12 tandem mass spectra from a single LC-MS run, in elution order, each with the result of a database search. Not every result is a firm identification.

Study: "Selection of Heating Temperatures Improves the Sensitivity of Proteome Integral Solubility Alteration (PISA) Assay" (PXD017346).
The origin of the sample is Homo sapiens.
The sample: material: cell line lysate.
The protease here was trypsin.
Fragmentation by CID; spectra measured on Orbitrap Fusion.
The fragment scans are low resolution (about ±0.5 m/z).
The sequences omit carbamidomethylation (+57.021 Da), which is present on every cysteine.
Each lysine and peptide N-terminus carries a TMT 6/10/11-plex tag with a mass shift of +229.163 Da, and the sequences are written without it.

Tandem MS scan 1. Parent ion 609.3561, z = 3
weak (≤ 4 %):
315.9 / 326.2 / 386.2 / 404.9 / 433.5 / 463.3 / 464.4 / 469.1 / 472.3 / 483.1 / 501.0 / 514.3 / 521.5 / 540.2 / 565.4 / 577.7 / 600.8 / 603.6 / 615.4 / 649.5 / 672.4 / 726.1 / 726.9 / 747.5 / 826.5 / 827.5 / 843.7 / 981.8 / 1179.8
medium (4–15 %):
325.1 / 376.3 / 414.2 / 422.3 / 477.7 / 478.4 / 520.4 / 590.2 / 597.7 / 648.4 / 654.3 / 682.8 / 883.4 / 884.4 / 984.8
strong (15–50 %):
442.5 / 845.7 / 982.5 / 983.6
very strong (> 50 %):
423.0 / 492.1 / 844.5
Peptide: ANVTGPGGVPVQGSK 0.99
Bonds covered: 10 of 14
Organism: Homo sapiens
Neutral mass: 1825.046 Da
Explained peaks: 325.1 [y4++] | 376.3 [y1] | 414.2 [b7++] | 423.0 [y6++] | 442.5 [b8++] | 463.3 [y2] | 464.4 [y2 isotope] | 492.1 [b9++] | 514.3 [b3] | 520.4 [y3] | 521.5 [y3 isotope] | 615.4 [b4] | 648.4 [y4] | 649.5 [y4 isotope] | 672.4 [b5] | 682.8 [b13++] | 726.1 [b14++] | 844.5 [y6] | 845.7 [y6 isotope] | 883.4 [b8] | 884.4 [b8 isotope] | 982.5 [b9] | 983.6 [b9 isotope]

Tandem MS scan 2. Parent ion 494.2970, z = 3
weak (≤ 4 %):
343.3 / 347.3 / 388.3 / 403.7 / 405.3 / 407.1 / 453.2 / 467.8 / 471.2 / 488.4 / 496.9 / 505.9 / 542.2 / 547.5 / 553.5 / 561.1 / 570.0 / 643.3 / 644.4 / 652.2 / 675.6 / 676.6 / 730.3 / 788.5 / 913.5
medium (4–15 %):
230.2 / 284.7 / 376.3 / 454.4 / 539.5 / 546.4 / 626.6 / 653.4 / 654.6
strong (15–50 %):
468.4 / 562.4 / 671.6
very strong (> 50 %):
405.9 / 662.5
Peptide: unassigned
Neutral mass: 1479.869 Da

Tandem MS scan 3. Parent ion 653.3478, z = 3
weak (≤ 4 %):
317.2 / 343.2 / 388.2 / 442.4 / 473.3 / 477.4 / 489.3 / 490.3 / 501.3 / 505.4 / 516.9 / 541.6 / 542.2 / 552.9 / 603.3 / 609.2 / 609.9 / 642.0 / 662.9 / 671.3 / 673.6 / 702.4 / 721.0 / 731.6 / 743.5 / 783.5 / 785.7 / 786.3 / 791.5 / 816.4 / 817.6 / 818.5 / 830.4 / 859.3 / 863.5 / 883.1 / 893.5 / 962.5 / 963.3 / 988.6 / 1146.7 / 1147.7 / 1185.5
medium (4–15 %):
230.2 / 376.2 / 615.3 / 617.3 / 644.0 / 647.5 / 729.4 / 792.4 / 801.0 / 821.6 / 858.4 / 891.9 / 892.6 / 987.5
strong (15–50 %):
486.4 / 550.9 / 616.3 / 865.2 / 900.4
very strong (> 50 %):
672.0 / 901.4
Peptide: no peptide assigned
Neutral mass: 1957.022 Da

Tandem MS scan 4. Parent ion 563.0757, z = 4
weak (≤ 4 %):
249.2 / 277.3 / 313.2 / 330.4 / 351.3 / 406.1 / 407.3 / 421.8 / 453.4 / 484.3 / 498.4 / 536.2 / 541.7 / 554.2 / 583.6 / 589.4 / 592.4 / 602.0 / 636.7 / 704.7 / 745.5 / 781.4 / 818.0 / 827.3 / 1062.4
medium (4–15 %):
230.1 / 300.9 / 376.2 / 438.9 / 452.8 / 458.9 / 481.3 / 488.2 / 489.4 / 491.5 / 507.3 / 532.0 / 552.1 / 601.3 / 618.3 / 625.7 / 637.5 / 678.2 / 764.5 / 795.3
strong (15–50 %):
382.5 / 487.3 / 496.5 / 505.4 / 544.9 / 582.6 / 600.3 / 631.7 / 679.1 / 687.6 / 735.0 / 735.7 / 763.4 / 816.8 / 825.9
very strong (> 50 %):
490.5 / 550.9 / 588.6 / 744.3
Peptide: no peptide assigned
Neutral mass: 2248.274 Da

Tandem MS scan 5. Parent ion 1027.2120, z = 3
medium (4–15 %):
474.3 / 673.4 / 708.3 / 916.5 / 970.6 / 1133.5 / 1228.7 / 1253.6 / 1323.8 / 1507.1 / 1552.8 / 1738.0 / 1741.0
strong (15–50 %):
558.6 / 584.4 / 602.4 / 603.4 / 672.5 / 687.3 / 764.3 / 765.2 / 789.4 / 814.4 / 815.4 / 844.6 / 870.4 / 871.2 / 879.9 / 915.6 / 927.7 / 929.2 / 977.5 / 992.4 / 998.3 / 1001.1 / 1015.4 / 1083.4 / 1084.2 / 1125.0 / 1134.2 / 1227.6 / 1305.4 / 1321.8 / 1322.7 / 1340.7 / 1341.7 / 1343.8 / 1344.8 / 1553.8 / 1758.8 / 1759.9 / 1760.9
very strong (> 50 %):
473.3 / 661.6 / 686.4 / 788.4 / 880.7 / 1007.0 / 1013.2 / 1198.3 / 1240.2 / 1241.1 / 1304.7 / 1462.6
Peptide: unidentified
Neutral mass: 3078.614 Da

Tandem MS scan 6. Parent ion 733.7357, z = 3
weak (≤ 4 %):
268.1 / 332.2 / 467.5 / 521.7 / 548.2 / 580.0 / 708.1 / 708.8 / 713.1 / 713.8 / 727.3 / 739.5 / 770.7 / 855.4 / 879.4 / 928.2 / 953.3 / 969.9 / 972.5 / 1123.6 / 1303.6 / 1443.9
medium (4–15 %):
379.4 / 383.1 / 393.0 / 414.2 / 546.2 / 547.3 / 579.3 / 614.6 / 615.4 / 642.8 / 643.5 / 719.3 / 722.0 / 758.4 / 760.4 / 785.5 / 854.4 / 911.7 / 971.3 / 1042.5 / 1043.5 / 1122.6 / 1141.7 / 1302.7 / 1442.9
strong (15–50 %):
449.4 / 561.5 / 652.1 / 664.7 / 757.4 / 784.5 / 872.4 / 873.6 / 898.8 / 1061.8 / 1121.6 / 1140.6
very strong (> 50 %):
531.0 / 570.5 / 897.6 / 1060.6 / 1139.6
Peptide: AIAELGIYPAVDPLDST(-h2o)SR 0.45; alternatively AIAELGIYPAVDPLDSTS(-h2o)R 0.20; alternatively AIAELGIYPAVDPLDS(-h2o)TSR 0.10; alternatively AIAELGIYPAVDPLD(-h2o)STSR 0.10
Same sequence; the site is what is uncertain.
Organism: Homo sapiens
Neutral mass: 2198.185 Da
Explained peaks (first sequence): 379.4 [y7++] | 449.4 [b7++] | 521.7 [y10++] | 531.0 [b8++] | 547.3 [y5] | 548.2 [y5 isotope] | 561.5 [y11-H2O++] | 570.5 [y11++] | 579.3 [b9++] | 615.4 [b10++] | 642.8 [y12-H2O++] | 652.1 [y12++] | 664.7 [b11++] | 713.1 [b12-H2O++] | 722.0 [b12++] | 757.4 [y7] | 758.4 [y7 isotope] | 770.7 [b13++] | 784.5 [b6] | 785.5 [b6 isotope] | 854.4 [y8-H2O] | 872.4 [y8] | 897.6 [b7] | 898.8 [b7 isotope] | 928.2 [b16++] | 1042.5 [y10] | 1043.5 [y10 isotope] | 1060.6 [b8] | 1061.8 [b8 isotope] | 1121.6 [y11-H2O] | 1122.6 [y11-H2O isotope] | 1139.6 [y11] | 1140.6 [y11 isotope] | 1302.7 [y12] | 1303.6 [y12 isotope] | 1442.9 [b12] | 1443.9 [b12 isotope]

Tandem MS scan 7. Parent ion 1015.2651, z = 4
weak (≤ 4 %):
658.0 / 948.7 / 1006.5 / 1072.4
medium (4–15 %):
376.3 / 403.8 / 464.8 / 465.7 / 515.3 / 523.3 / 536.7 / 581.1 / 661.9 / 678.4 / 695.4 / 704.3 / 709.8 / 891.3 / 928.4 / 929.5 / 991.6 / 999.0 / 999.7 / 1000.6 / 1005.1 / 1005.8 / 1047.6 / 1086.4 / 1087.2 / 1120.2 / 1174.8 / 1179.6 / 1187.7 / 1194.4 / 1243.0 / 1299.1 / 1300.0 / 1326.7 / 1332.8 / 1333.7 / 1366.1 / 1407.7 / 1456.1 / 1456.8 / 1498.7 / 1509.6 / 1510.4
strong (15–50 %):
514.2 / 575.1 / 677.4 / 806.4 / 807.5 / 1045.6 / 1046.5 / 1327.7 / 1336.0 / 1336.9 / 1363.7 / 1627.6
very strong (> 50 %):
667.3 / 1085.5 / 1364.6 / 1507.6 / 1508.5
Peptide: IGYNPATVPFVPISGWHGDN(deam)MLEPSPNMPWFK 0.35; alternatively IGYN(deam)PATVPFVPISGWHGDNMLEPSPNMPWFK 0.20; alternatively something else 0.45
Same sequence; the site is what is uncertain.
Neutral mass: 4057.031 Da
Explained peaks (first sequence): 376.3 [y1] | 403.8 [y4++] | 523.3 [y2] | 575.1 [y7++] | 667.3 [y9++] | 677.4 [b4] | 678.4 [b4 isotope] | 806.4 [y4] | 807.5 [y4 isotope] | 928.4 [b7-H2O] | 1045.6 [b8] | 1046.5 [b8 isotope] | 1299.1 [b22++] | 1326.7 [y21-H2O++] | 1332.8 [y9] | 1333.7 [y9 isotope] | 1336.0 [y21++] | 1363.7 [b23++] | 1456.1 [b25++] | 1507.6 [y24++]

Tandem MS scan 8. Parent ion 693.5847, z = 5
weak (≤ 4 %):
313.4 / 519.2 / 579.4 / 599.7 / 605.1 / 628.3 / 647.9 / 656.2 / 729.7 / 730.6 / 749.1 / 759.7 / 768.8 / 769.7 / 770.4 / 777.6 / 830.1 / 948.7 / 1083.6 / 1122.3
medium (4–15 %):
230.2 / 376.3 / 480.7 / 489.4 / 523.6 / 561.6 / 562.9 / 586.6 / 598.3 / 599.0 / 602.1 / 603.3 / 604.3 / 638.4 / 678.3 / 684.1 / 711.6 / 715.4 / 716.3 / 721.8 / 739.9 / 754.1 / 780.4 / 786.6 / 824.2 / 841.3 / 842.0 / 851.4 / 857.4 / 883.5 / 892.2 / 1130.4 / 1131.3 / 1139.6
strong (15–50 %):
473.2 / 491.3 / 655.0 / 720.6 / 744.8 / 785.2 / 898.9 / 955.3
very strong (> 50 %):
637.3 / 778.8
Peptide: none found
Neutral mass: 3462.887 Da

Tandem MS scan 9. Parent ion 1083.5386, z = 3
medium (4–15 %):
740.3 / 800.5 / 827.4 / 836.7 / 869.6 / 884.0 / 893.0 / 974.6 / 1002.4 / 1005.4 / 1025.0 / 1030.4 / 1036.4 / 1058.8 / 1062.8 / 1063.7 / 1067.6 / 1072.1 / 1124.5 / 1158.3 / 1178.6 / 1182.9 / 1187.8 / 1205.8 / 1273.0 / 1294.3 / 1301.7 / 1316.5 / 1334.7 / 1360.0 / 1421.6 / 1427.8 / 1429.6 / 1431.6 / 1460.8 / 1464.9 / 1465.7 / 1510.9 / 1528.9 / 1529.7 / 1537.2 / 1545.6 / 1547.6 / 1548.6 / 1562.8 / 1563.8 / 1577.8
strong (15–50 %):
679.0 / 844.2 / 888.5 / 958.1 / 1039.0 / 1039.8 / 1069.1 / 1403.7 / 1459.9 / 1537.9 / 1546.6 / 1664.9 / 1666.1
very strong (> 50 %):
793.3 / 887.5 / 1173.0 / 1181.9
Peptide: not identified
Neutral mass: 3247.594 Da

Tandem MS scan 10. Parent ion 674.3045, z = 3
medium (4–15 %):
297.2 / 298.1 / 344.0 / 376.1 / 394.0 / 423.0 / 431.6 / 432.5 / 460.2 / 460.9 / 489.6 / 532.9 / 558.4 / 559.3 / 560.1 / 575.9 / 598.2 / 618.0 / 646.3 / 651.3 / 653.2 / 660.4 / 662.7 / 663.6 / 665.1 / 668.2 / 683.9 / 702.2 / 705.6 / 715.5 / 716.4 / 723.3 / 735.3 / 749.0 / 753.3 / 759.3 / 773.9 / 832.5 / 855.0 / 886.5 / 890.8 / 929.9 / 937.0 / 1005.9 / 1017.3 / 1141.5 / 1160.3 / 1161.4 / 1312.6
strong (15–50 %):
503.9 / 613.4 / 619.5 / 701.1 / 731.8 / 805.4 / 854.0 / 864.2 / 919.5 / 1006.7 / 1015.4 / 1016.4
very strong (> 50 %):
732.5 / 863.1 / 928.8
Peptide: EGGAGGGFGSPMDIFDMF 0.90
Bonds covered: 8 of 17
Organism: Homo sapiens
Neutral mass: 2019.892 Da
Explained peaks: 297.2 [y2] | 460.2 [b9++] | 503.9 [b10++] | 559.3 [y4] | 618.0 [b12++] | 715.5 [b7] | 731.8 [b14++] | 805.4 [b15++] | 854.0 [b16-H2O++] | 863.1 [b16++] | 919.5 [b9] | 928.8 [b17++] | 1006.7 [b10] | 1015.4 [y8] | 1141.5 [y10-H2O]

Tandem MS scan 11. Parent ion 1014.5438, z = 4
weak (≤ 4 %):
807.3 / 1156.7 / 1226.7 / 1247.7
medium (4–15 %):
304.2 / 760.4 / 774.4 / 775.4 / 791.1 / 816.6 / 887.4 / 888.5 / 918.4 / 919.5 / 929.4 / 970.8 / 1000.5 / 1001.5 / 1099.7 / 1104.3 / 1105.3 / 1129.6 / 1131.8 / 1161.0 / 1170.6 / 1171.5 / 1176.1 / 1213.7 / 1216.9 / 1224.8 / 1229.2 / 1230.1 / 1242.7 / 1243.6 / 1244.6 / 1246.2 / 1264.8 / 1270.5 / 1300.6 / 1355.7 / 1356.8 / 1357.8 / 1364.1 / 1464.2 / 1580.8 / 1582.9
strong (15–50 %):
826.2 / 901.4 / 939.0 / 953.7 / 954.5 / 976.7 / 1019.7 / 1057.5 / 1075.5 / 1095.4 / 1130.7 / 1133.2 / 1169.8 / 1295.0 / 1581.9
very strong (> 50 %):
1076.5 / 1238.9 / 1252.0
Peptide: GRSITNDSAVLSLFQSIN(deam)GM(ox)HPQLLELLNQLDER 0.45; alternatively GRSITNDSAVLSLFQSINGM(ox)HPQLLELLNQLDER at M+1 0.35; alternatively something else 0.20
Deamidation and a 13C precursor both add about 1 Da.
Organism: Homo sapiens
Neutral mass: 4054.146 Da
Explained peaks (first sequence): 304.2 [y2] | 774.4 [y6] | 775.4 [y6 isotope] | 791.1 [y13++] | 887.4 [y7] | 888.5 [y7 isotope] | 953.7 [b16++] | 1000.5 [y8] | 1001.5 [y8 isotope] | 1075.5 [y18++] | 1129.6 [y9] | 1169.8 [b20++] | 1176.1 [y31+++] | 1213.7 [b10-NH3] | 1229.2 [b21-H2O++] | 1242.7 [y10] | 1243.6 [y10 isotope] | 1247.7 [y21-H2O++] | 1355.7 [y11] | 1464.2 [b25++] | 1580.8 [y13] | 1581.9 [y13 isotope]

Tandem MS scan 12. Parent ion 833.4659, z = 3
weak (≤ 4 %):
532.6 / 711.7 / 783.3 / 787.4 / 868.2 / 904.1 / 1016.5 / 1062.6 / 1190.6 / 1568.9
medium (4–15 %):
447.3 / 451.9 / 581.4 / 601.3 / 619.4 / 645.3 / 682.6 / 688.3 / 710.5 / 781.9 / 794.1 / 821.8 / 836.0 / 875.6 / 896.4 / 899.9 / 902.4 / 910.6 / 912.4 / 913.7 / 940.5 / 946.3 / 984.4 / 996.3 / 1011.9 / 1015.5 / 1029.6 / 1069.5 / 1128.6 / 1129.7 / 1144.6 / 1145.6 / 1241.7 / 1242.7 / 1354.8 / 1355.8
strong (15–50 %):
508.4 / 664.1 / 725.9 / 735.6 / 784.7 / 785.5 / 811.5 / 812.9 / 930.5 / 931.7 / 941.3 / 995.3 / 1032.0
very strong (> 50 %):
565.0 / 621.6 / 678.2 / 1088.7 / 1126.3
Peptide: SENVQDLLLLDVTPLSLGIET 0.99
Bonds covered: 10 of 20
Neutral mass: 2497.376 Da
Explained peaks: 508.4 [b7++] | 565.0 [b8++] | 601.3 [y6-H2O] | 619.4 [y6] | 621.6 [b9++] | 678.2 [b10++] | 735.6 [b11++] | 784.7 [b12++] | 787.4 [b5] | 811.5 [y8-H2O] | 902.4 [b6] | 912.4 [y9-H2O] | 930.5 [y9] | 931.7 [y9 isotope] | 940.5 [b15++] | 1015.5 [b7] | 1016.5 [b7 isotope] | 1029.6 [y10] | 1069.5 [b18++] | 1128.6 [b8] | 1129.7 [b8 isotope] | 1144.6 [y11] | 1145.6 [y11 isotope] | 1241.7 [b9] | 1242.7 [b9 isotope] | 1354.8 [b10] | 1355.8 [b10 isotope] | 1568.9 [b12]